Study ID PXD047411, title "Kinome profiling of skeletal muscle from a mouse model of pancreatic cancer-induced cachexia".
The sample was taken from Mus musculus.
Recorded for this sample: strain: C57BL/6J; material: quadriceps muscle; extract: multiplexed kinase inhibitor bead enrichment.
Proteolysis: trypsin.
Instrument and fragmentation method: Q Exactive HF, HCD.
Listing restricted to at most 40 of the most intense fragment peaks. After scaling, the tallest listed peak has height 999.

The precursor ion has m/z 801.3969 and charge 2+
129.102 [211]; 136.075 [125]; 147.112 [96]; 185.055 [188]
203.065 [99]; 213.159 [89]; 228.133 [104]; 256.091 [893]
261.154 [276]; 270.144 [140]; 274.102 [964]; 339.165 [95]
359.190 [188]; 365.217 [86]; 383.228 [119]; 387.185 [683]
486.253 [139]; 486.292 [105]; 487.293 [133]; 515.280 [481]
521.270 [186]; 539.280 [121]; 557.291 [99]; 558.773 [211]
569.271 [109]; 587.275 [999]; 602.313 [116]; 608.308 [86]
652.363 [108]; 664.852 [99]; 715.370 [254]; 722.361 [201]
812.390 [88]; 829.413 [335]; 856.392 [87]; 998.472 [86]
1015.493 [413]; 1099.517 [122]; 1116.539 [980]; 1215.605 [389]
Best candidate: DSALVTWNKPNDGGK (99%)
Error: -3.3 ppm; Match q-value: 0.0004; Protein match: Titin (Ttn, A2ASS6); Residues: 18815-18829; Protein's organism: Mus musculus; Precursor neutral mass: 1600.779 Da
What each peak is:
m/z 147.112: y1 +K
m/z 261.154: y3 +GG
m/z 587.275: y6 +PND
m/z 715.370: y7 +K
m/z 829.413: y8 +N
m/z 1015.493: y9 +W
m/z 1116.539: y10 +T
m/z 558.773: y10++
m/z 1215.605: y11 +V
m/z 608.308: y11++
m/z 664.852: y12++ +L
m/z 203.065: b2 +DS
m/z 274.102: b3 +A
m/z 387.185: b4 +L
m/z 486.253: b5 +V
m/z 129.102: y1-H2O
m/z 569.271: y6-H2O
m/z 812.390: y8-NH3
m/z 998.472: y9-NH3
m/z 1099.517: y10-NH3
m/z 185.055: b2-H2O
m/z 256.091: b3-H2O
m/z 359.190: a4
m/z 213.159: int. LV